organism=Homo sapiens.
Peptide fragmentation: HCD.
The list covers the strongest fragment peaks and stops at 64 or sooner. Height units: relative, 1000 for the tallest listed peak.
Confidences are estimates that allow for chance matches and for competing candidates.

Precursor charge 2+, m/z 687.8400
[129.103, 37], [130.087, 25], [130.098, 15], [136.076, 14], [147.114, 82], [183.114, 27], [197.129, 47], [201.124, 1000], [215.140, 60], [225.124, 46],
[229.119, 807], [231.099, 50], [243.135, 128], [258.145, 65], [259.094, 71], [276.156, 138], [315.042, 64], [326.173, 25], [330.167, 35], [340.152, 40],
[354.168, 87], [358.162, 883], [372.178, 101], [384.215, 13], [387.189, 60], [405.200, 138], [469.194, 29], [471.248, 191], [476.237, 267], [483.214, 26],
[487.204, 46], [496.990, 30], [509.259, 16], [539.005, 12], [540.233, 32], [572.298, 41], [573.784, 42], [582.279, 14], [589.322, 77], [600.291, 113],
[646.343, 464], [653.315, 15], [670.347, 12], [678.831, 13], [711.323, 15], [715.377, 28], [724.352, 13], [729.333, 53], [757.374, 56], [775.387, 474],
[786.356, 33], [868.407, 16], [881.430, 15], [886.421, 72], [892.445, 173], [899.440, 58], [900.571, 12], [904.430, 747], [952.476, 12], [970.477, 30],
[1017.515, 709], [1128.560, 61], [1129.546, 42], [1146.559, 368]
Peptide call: DLELEEGLAEEK
Probability correct: 0.99
Chemical formula: C58H95N13O25
Share of listed intensity explained: 91%
Taxon: Homo sapiens
Measured neutral mass: 1373.665 Da
Residues whose order the peaks leave open: D1-L2
Fragment annotation: 147.11 is y1 | 276.16 is y2 | 405.20 is y3 | 476.24 is y4 | 589.32 is y5 | 646.34 is y6 | 775.39 is y7 | 904.43 is y8 | 1017.52 is y9 | 509.26 is y9(2+) | 1146.56 is y10 | 573.78 is y10(2+) | 229.12 is b2 | 358.16 is b3 | 471.25 is b4 | 600.29 is b5 | 729.33 is b6 | 786.36 is b7 | 899.44 is b8 | 970.48 is b9 | 129.10 is y1-H2O | 130.09 is y1-NH3 | 258.15 is y2-H2O | 387.19 is y3-H2O | 572.30 is y5-NH3 | 757.37 is y7-H2O | 886.42 is y8-H2O | 340.15 is b3-H2O | 582.28 is b5-H2O | 711.32 is b6-H2O | 881.43 is b8-H2O | 201.12 is a2 | 330.17 is a3 | 678.83 is precursor-H2O(2+) | 215.14 is LE-CO internal | 225.12 is LE-H2O internal | 231.10 is EE-CO internal | 243.14 is LE internal | 259.09 is EE internal | 354.17 is ELE-H2O internal | 372.18 is ELE internal